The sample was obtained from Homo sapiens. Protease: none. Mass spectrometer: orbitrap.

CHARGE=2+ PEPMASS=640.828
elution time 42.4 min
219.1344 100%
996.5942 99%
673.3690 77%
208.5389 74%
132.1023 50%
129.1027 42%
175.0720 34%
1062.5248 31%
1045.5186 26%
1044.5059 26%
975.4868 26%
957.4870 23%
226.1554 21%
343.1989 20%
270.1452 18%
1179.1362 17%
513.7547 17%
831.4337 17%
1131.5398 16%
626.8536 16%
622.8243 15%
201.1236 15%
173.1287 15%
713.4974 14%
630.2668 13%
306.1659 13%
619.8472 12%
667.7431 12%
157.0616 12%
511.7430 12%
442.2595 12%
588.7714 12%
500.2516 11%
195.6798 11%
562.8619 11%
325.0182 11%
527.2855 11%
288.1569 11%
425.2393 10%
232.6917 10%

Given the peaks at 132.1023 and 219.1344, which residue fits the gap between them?
The residue matching the gap of 87.0321 is serine (S), residue mass 87.0320.

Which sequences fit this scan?
KPYQGVGTGSSSL
Match probability: 99%

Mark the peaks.
132.10 is y1; 219.13 is y2; 306.17 is y3; 226.16 is b2; 673.37 is b6; 831.43 is b8; 975.49 is b10; 1062.52 is b11; 201.12 is y2-H2O; 288.16 is y3-H2O; 500.25 is b4-NH3; 957.49 is b10-H2O; 1044.51 is b11-H2O; 1131.54 is b12-H2O; 157.06 is internal SS-H2O; 175.07 is internal SS; 1045.52 is b11-H2O isotope

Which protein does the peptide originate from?
VIP36-like protein (LMAN2L, Q9H0V9), residues 59 to 71.

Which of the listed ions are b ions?
b2, b6, b8, b10 and b11.

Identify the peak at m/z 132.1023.
m/z: 132.1023 | Ion: y1 | Description: the last residue (L), charge 1+